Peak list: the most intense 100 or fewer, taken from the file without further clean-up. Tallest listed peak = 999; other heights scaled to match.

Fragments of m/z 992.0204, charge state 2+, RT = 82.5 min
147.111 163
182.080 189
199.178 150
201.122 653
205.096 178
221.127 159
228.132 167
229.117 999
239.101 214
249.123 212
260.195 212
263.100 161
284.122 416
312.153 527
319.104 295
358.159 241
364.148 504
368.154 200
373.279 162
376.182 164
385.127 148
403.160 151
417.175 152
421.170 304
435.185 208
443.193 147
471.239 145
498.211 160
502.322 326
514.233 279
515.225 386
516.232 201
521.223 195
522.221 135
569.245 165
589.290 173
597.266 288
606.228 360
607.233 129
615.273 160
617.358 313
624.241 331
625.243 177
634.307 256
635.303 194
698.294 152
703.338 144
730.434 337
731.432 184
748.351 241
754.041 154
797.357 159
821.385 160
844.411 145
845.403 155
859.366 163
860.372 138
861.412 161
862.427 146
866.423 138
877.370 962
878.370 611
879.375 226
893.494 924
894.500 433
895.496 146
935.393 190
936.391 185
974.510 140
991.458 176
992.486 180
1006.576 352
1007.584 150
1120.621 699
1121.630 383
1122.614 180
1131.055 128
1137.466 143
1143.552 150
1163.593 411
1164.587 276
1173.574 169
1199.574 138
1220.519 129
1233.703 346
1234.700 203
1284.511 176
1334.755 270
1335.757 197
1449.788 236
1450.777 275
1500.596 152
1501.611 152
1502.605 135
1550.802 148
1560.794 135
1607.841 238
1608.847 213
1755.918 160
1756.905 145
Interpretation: VEFGTDTLNIYLDELIK, 0.99
Formula: C91H143N19O30
Error: +0.7 ppm
Intensity explained: 39%
Backbone bonds with an ion: 14 of 16
Protein match: Alpha-2-macroglobulin-like protein 1 (A2ML1, A8K2U0)
Measured neutral mass: 1982.026 Da
Interpreted peaks: y1 at 147.11 | a2 at 201.12 | b2 at 229.12 | y2 at 260.20 | int(LDE) at 358.16 | y3 at 373.28 | b3 at 376.18 | int(FGTD) at 421.17 | int(EFGT) at 435.19 | int(LDEL) at 471.24 | y4 at 502.32 | int(YLDE) at 521.22 | int(YLDE) 13C at 522.22 | y6 at 730.43 | y6 13C at 731.43 | b8-18 at 845.40 | y7 at 893.49 | y7 13C at 894.50 | y7 13C2 at 895.50 | y8 at 1006.58 | y8 13C at 1007.58 | y9 at 1120.62 | y9 13C at 1121.63 | y10 at 1233.70 | y10 13C at 1234.70 | y11 at 1334.76 | y11 13C at 1335.76 | y12 at 1449.79 | y13 at 1550.80 | y14 at 1607.84 | y14 13C at 1608.85

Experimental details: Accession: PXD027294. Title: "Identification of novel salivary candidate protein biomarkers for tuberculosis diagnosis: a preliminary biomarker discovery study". Sample source (organism): Homo sapiens. Sample conditions: material: saliva. Peptides were generated by digestion with trypsin. Acquisition details: instrument Q Exactive, fragmentation HCD.